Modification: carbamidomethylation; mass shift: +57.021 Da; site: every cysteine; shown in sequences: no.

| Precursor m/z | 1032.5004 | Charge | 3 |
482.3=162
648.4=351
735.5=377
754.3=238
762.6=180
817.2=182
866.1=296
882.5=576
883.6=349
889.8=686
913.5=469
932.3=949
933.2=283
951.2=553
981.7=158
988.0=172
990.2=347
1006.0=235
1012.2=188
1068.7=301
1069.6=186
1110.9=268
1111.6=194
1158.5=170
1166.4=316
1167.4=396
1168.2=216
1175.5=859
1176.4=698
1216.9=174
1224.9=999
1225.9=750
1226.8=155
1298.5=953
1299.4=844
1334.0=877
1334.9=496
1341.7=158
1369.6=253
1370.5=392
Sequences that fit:
#1 EDLAAFVEELDKVESQ(deam)EREDVLAGMSGK	0.80
Measured neutral mass: 3094.479 Da
Marked peaks: 482.3 -> b5-H2O | 754.3 -> y14^2+ | 762.6 -> y8 | 817.2 -> y22^3+ | 866.1 -> y23^3+ | 889.8 -> y24^3+ | 913.5 -> y25^3+ | 932.3 -> y17^2+ | 951.2 -> y26^3+ | 990.2 -> y18^2+ | 1110.9 -> y20^2+ | 1158.5 -> b20-H2O^2+ | 1167.4 -> b20^2+ | 1175.5 -> y21^2+ | 1216.9 -> b21^2+ | 1224.9 -> y22^2+ | 1298.5 -> y23^2+ | 1334.0 -> y24^2+ | 1369.6 -> y25^2+

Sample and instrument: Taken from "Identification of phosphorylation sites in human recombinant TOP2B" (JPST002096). Organism of origin: Homo sapiens. In vitro kinase assay, SDS-PAGE, TOP2B band excised; in-gel reduction (TCEP), alkylation (iodoacetamide), trypsin digestion; nano C18 LC, 60 min gradient; LTQ-Orbitrap Velos Pro, positive mode, top-10 data-dependent CID; Mascot phosphosite search. Sample conditions: strain: HEK293 (protein source); material: recombinant deubiquitinated TOP2B protein, gel band; treatment: ERK2 kinase; method: nano C18 LC-MS/MS, LTQ-Orbitrap Velos Pro, CID top-10. Protein digestion was performed with trypsin. Fragmented using CID. Fragment tolerance: 0.5 m/z.